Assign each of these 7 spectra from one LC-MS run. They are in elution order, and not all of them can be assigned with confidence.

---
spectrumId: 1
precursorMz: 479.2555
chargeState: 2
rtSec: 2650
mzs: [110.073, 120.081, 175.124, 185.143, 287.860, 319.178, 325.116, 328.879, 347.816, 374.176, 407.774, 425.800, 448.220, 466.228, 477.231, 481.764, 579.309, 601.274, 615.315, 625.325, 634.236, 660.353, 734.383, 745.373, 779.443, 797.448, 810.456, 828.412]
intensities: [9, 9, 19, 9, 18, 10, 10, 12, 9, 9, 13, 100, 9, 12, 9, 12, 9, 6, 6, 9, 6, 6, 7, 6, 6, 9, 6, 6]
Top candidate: M(ox)ARLHTGR (confidence 0.65)
Fragment assignments: 110.07 -> imm. H; 625.33 -> b5; 810.46 -> y7

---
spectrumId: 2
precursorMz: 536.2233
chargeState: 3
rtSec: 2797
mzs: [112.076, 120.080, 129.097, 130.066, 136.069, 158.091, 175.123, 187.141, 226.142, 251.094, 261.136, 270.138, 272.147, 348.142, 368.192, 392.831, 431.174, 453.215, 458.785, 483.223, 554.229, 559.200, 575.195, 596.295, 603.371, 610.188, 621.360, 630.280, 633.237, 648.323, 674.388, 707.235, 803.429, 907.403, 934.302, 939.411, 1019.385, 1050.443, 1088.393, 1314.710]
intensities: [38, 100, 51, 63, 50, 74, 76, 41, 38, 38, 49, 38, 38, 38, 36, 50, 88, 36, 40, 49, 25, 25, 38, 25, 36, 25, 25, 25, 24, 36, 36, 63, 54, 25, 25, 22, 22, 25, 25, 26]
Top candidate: no peptide assigned

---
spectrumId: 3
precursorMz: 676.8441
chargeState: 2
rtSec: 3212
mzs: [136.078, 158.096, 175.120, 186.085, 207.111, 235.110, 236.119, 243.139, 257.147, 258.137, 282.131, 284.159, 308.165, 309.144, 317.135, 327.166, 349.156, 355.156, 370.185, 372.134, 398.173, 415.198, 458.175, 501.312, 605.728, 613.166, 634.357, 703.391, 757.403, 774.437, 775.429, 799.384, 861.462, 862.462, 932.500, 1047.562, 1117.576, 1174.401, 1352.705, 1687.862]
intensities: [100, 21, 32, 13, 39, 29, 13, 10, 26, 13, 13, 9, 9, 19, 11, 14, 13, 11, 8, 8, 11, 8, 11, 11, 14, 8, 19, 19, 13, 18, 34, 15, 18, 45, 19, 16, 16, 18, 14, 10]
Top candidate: none found
Some peaks fit a peptide that may have been co-isolated: AYANASAAMNLVR (2+), giving 175.12 -> y1; 235.11 -> b2; 501.31 -> y4; 703.39 -> y6; 861.46 -> y8; 932.50 -> y9; 1117.58 -> y11

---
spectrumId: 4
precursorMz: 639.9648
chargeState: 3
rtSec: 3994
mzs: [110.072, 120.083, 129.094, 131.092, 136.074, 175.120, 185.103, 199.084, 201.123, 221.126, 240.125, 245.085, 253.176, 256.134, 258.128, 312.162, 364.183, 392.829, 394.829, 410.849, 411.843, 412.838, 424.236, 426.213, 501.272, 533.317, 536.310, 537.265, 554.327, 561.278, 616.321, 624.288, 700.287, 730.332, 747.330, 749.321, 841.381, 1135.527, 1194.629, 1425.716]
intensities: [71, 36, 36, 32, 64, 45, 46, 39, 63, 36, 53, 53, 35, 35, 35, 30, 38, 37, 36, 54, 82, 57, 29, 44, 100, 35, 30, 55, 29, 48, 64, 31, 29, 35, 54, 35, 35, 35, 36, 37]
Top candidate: QVTDEQLDELMDSPAAR (confidence 0.45)
Fragment assignments: 501.27 -> y5; 175.12 -> y1; 730.33 -> y7-NH3

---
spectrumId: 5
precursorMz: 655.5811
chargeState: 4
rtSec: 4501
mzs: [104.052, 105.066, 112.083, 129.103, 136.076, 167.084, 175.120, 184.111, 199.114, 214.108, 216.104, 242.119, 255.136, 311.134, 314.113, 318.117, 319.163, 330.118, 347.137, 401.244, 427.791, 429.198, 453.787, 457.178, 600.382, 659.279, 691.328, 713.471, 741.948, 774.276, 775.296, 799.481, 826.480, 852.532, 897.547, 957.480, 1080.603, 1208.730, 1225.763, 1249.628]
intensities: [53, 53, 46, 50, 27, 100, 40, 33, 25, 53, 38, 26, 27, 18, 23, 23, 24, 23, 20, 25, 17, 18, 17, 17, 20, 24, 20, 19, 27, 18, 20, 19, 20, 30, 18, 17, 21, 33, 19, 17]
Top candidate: QMSQMADMVDEKQLDRIQAIIR (confidence 0.60)
Fragment assignments: 104.05 -> imm. M; 175.12 -> y1; 1208.73 -> y10-NH3; 852.53 -> y7-NH3; 741.95 -> y12 2+; 659.28 -> b6-H2O; 330.12 -> b3-NH3; 600.38 -> y5; 347.14 -> b3; 1225.76 -> y10; 713.47 -> y6; 457.18 -> b4-H2O

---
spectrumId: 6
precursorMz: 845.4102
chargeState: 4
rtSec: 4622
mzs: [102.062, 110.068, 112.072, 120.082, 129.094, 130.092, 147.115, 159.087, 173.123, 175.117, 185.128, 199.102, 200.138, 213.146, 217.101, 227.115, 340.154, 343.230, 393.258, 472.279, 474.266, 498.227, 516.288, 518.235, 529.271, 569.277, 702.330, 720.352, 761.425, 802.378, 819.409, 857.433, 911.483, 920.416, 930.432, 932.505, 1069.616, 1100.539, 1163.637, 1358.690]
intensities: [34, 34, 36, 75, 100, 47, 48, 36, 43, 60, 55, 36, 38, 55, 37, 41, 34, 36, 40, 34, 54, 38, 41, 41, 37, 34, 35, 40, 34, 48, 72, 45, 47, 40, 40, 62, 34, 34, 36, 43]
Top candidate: unidentified

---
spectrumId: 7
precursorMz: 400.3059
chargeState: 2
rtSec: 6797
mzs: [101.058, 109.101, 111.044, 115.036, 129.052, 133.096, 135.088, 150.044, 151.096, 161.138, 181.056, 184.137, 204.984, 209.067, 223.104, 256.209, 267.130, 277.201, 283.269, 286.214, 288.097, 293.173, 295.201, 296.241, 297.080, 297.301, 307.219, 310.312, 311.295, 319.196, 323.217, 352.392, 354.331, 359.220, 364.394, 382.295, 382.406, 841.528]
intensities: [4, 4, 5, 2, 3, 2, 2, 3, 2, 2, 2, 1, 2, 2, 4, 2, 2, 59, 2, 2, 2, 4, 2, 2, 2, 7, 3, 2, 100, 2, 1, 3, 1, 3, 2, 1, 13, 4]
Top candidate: no reliable match

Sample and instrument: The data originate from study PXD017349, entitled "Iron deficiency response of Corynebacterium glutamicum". The sample was prepared from Corynebacterium glutamicum ATCC 13032. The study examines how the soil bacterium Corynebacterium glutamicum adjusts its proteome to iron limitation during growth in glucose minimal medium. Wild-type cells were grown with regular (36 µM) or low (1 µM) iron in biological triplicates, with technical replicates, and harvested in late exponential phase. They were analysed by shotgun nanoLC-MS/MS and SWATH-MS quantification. Conditions of this sample: strain: ATCC 13032; genotype: wild type; material: cells; medium: glucose minimal medium; time: late exponential phase; treatment: regular iron; dose: 36 µM iron. For digestion, trypsin was used. Instrument used: TripleTOF 6600.